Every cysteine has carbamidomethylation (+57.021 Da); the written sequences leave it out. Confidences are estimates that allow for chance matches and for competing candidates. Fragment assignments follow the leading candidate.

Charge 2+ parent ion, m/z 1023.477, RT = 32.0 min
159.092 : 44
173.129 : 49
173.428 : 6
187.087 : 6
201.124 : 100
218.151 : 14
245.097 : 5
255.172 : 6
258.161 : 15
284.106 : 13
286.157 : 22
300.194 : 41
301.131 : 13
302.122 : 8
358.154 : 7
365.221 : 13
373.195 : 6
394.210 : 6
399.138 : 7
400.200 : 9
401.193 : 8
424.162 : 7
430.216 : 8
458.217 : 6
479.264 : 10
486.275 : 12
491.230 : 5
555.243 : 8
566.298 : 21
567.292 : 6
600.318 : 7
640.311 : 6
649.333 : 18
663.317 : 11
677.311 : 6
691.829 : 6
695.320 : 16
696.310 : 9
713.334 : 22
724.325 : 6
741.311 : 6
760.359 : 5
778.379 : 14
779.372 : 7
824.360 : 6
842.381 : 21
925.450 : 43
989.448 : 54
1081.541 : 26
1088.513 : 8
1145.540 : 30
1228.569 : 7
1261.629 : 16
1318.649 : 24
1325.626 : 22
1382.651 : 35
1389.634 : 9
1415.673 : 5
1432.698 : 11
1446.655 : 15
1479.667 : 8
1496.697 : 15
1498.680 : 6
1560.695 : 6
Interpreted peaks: 218.15 (y2 +AK) | 365.22 (y3 +F) | 479.26 (y4 +N) | 566.30 (y5 +S) | 713.33 (y6 +M(+15.99)) | 842.38 (y7 +E) | 989.45 (y8 +F) | 1088.51 (y9 +V) | 1145.54 (y10 +G) | 1389.63 (y12 +PM(+15.99)) | 695.32 (y12(2+)) | 1446.66 (y13 +G) | 1560.70 (y14 +N) | 201.12 (b2 +TV) | 300.19 (b3 +V) | 486.28 (b4 +W) | 600.32 (b5 +N) | 649.33 (y6-CH4SO) | 696.31 (y6-NH3) | 778.38 (y7-CH4SO) | 824.36 (y7-H2O) | 925.45 (y8-CH4SO) | 1081.54 (y10-CH4SO) | 1228.57 (y11-CH4SO) | 1325.63 (y12-CH4SO) | 663.32 (y12-CH4SO(2+)) | 1382.65 (y13-CH4SO) | 1496.70 (y14-CH4SO) | 640.31 (b6-NH3) | 173.13 (a2) | 245.10 (int(PM(+15.99))) | 258.16 (int(VW-CO)) | 286.16 (int(VW)) | 301.13 (int(WN)) | 302.12 (int(GPM(+15.99))) | 358.15 (int(WNG)) | 400.20 (int(VWN)) | 159.09 (immonium W)
Candidate peptides:
1. TVVWNGPM(+15.99)GVFEM(+15.99)SNFAK - 99%
Modifications: oxidation on M8 and oxidation on M13; Explained intensity: 79%; Bond coverage: 14 of 17; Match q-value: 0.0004; Species: Fusobacterium nucleatum; Measured neutral mass: 2044.939 Da; Order taken from the database: T1-V2, P7-M8, A17-K18

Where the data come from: Derived from Fusobacterium nucleatum subsp. nucleatum ATCC 23726. The sample: strain: ATCC 23726. Digestion protease: trypsin. Instrument used: Orbitrap Fusion. Fragmentation used: HCD.